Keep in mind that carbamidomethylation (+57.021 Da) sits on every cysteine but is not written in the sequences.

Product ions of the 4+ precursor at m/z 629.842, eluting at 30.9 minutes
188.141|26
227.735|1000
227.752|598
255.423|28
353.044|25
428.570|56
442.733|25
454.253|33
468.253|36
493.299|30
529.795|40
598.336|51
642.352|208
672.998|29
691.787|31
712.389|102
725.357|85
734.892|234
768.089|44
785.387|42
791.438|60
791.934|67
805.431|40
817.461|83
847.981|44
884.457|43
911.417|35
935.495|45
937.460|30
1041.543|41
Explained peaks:
734.892	y14²⁺
642.352	y12²⁺
725.357	b8
791.934	y15²⁺ iso1
791.438	y15²⁺
428.570	y12³⁺
935.495	b10
847.981	y16²⁺
529.795	y10²⁺
805.431	y8
Putative IDs:
1) SPGQGQLGPLLGQPQPRPPPQGGPR (prob. 90%)
Modifications: none

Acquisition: Digestion protease: trypsin. Tandem mass spectra were obtained by HCD.